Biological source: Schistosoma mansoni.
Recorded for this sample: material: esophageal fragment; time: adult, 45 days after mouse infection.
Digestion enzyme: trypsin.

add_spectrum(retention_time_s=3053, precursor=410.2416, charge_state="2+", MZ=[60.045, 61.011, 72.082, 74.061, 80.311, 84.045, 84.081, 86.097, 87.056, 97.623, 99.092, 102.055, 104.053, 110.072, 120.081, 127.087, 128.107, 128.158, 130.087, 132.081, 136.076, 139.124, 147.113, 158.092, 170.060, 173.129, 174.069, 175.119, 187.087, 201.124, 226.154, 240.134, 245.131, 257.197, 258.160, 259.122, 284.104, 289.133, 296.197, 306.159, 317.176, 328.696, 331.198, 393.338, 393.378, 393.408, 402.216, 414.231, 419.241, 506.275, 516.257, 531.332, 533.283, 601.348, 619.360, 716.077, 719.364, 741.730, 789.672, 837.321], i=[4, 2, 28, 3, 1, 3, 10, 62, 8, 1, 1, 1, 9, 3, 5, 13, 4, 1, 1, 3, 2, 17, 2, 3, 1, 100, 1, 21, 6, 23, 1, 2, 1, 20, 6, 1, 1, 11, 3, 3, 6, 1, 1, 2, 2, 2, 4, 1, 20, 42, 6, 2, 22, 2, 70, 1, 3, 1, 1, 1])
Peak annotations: 175.119 = y1 +R | 306.159 = y2 +M | 419.241 = y3 +I | 506.275 = y4 +S | 619.360 = y5 +L | 201.124 = b2 +SI | 158.092 = y1-NH3 | 289.133 = y2-NH3 | 402.216 = y3-NH3 | 245.131 = y4-NH3²⁺ | 601.348 = y5-H2O | 296.197 = b3-H2O | 60.045 = a1 | 173.129 = a2 | 86.097 = immonium L/I | 104.053 = immonium M
Sequences that fit: {"SILSIMR": 0.99}
Mods: none
Chemical formula: C35H66N10O10S
Explained intensity: 65%
Cleavages seen: 5 of 6
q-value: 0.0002
Residues the ladder does not order: S1-I2